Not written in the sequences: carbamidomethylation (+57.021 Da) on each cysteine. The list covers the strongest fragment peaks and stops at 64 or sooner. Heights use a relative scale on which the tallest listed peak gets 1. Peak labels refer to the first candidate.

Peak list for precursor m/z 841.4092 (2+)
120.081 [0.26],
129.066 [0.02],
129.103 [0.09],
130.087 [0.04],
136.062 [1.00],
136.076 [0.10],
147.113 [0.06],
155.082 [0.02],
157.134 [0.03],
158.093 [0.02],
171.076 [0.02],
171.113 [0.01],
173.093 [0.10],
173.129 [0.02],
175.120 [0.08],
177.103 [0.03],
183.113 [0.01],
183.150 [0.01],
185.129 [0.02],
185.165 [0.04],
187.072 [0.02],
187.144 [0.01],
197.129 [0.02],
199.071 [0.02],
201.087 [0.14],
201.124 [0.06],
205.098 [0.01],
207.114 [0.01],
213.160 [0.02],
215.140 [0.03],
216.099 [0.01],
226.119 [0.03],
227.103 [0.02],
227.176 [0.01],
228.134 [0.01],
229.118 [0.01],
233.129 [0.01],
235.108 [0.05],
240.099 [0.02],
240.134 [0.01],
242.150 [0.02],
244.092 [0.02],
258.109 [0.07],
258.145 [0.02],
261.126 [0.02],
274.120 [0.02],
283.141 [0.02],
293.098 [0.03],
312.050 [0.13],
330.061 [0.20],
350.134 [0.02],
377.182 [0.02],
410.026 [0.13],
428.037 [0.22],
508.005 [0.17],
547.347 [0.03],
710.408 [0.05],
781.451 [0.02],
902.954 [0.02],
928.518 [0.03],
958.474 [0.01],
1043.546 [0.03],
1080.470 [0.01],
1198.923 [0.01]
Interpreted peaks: 147.113 (y1 +K), 547.347 (y5), 710.408 (y6 +Y), 781.451 (y7 +A), 928.518 (y8 +F), 1043.546 (y9 +D), 201.087 (b2 +AE), 258.109 (b3 +G), 129.103 (y1-H2O), 130.087 (y1-NH3), 240.099 (b3-H2O), 173.093 (a2), 350.134 (internal-SFD), 120.081 (imm(F)), 136.076 (imm(Y))
ID: AEGFSFDFAYTSVLK
Confidence: confident
Alternatives: none close
Modified residues: none
Chemical formula: C80H112N16O24
Calculated monoisotopic mass: 1680.8035 Da
Mass error: +0.2 ppm
Bond coverage: 8 of 14
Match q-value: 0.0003
Precursor neutral mass: 1680.804 Da
Order not shown by the fragments: A1-E2, F4-F6, T11-L14

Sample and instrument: The enzyme used for digestion was trypsin.